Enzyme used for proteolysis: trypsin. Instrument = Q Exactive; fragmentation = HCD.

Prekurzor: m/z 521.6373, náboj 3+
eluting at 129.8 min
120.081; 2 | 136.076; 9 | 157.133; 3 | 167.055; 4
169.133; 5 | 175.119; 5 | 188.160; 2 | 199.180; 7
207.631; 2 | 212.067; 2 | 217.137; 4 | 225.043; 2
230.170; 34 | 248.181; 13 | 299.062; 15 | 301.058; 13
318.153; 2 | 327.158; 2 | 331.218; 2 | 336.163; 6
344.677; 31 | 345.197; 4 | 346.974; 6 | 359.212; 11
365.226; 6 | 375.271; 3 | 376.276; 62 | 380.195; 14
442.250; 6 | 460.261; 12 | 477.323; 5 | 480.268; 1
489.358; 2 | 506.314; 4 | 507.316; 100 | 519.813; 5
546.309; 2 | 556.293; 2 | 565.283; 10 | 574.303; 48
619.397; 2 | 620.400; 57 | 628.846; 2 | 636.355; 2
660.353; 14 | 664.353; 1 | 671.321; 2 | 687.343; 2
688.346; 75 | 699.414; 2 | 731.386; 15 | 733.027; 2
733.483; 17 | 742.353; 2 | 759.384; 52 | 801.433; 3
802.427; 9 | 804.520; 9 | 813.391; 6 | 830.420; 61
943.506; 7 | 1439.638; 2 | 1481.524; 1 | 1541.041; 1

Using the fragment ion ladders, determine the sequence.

Neutral precursor mass: 1561.890 Da, from m/z 521.6373 at charge 3+.

y-ion series, C-terminus onward, starting at 19.018 (water plus a proton):
y1 376.276: +357.258 = K(+229.16)
y2 507.316: +131.040 = M
y3 620.400: +113.084 = L/I
y4 733.483: +113.083 = L/I
y5 804.520: +71.037 = A
How far from the last y ion to MH+? 758.38 = a stretch that the mass alone does not identify

b series, N-terminal residue first, counted from a proton (1.007):
b1 359.212: +358.205 = E with the terminal +229.16
b2 460.261: +101.049 = T
b3 574.303: +114.042 = N
b4 688.346: +114.043 = N
b5 759.384: +71.038 = A
b6 830.420: +71.036 = A
b7 943.506: +113.086 = L/I
Last b ion to whole peptide (MH+, less water): 601.38 = a stretch that the mass alone does not identify

Spectrum assigned to (+229.16)-ETNNAAIIMK(+229.16) (calc. 1561.890 Da). Note that the steps do not separate L from I.

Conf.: confident
Assigned peaks: 507.32 y_2 | 688.35 b_4 | 376.28 y_1 | 830.42 b_6 | 620.40 y_3 | 759.38 b_5 | 574.30 b_3 | 230.17 intact tag | 733.48 y_4 | 731.39 a_5 | 660.35 a_4 | 460.26 b_2 | 359.21 b_1 | 802.43 a_6 | 804.52 y_5 | 943.51 b_7 | 813.39 b_6-17 | 442.25 b_2-18 | 331.22 a_1 | 742.35 b_5-17 | 671.32 b_4-17 | 556.29 b_3-18 | 546.31 a_3